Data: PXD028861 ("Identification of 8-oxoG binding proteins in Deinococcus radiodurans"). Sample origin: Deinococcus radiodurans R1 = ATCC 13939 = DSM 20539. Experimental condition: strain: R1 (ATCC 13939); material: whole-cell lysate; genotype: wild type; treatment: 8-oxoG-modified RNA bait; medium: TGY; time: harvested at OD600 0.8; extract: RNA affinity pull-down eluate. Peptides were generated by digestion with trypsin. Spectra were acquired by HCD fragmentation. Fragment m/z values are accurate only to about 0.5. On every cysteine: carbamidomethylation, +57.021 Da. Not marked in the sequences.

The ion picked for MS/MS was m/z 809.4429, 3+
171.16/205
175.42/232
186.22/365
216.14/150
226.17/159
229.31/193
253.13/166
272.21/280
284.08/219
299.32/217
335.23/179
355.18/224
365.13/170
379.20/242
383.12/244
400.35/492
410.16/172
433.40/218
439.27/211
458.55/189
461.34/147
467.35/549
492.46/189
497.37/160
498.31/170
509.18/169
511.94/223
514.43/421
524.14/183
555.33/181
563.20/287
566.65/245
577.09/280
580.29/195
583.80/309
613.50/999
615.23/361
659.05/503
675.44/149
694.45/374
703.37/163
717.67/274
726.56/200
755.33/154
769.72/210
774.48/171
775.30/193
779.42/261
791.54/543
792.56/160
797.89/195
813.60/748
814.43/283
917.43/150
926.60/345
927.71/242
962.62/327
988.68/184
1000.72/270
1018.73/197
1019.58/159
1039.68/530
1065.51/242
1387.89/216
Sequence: QGLPAGPINNPGEAALLSIVNPQR (confidence 99%)
Monoisotopic mass: 2425.3078 Da
Precursor error: -0.4 ppm
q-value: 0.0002
Precursor neutral mass: 2425.307 Da
Stretches of unproven order: Q1-G2, P4-A5, G6-N10, P11-A14, P22-R24
Peaks accounted for: {"400.35": "y3", "514.43": "y4", "613.50": "y5", "726.56": "y6", "813.60": "y7", "926.60": "y8", "1039.68": "y9", "186.22": "b2", "299.32": "b3", "467.35": "b5", "962.62": "b10", "659.05": "b14++", "1387.89": "b15", "694.45": "b15++", "497.37": "y4-NH3", "814.43": "y7 iso1", "927.71": "y8 iso1"}